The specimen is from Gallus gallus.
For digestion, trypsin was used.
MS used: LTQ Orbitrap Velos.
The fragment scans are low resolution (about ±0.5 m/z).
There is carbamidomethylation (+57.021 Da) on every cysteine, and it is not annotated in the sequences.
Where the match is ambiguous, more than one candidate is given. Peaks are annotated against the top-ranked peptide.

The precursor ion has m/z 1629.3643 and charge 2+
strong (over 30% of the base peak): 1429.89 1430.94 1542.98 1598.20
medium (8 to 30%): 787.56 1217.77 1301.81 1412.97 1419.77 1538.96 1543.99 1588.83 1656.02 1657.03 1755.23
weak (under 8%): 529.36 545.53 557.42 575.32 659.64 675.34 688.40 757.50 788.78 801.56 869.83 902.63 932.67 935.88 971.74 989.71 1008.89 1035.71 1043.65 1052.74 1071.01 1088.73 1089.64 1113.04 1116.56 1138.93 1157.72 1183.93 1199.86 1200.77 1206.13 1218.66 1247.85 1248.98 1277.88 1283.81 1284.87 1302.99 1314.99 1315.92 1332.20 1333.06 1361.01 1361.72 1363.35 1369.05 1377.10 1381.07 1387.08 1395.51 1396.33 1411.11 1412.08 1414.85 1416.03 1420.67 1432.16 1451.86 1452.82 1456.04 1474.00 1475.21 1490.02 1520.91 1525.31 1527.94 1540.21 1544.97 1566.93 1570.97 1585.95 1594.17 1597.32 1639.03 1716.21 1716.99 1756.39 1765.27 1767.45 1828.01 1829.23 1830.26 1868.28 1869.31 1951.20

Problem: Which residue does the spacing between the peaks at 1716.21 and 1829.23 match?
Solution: Peak-to-peak difference 113.02; matches leucine or isoleucine (L/I), residue mass 113.08.

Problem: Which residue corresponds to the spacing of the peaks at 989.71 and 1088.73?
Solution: Delta = 99.02; match: valine (V) (residue mass 99.07).

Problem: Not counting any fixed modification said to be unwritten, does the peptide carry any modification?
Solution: Yes; oxidation on M13.

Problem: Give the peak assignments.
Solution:
545.53: y4
787.56: y6
902.63: y7
989.71: y8
1088.73: y9
1217.77: y10
1429.89: y12
1542.98: y13
1656.02: y14
1755.23: y15
1868.28: y16
1043.65: b10
1716.21: b16
1829.23: b17
971.74: y8-H2O
1199.86: y10-H2O
1412.97: y12-NH3
1639.03: y14-NH3
1089.64: y9 isotope
1218.66: y10 isotope
1430.94: y12 isotope
1543.99: y13 isotope
1657.03: y14 isotope
1756.39: y15 isotope
1830.26: b17 isotope
1869.31: y16 isotope

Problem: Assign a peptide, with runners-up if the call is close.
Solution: ILELPFASGDLSM[+15.9949]LVLLPDEVSDLERIEK
Confidence in the match: 0.99

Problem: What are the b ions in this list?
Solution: b10, b16 and b17.